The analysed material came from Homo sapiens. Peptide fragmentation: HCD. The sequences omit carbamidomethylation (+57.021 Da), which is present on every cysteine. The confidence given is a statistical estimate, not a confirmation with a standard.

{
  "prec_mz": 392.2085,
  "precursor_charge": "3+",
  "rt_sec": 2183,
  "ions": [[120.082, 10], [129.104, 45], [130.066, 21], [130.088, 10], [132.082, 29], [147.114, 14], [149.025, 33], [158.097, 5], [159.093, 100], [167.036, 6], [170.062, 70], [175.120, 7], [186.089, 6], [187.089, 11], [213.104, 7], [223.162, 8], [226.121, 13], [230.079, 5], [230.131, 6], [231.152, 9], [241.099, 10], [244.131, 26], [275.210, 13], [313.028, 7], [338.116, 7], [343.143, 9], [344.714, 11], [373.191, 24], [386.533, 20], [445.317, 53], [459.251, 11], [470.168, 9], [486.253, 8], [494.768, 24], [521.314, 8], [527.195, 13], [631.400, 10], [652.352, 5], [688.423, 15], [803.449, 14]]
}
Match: WANDGWGLKK (99%)
Elemental formula: C55H79N15O14
Theoretical neutral mass: 1173.5931 Da
Mass error: +9.0 ppm
Explained intensity: 56%
Protein: Calnexin (CANX, P27824)
Species: Homo sapiens
Observed mass: 1173.604 Da
Order not fixed by the main ion series: G7-L8
Peak identities:
| m/z | ion |
|---|---|
| 129.10 | y1-H2O |
| 130.09 | y1-NH3 |
| 147.11 | y1 |
| 159.09 | W immonium |
| 186.09 | AN internal |
| 223.16 | y4^2 |
| 230.08 | ND internal |
| 230.13 | a2 |
| 275.21 | y2 |
| 344.71 | y6^2 |
| 386.53 | p-NH3^3 |
| 445.32 | y4 |
| 459.25 | y8^2 |
| 470.17 | b4-NH3 |
| 486.25 | y9-NH3^2 |
| 494.77 | y9^2 |
| 527.20 | b5-NH3 |
| 631.40 | y5 |
| 688.42 | y6 |
| 803.45 | y7 |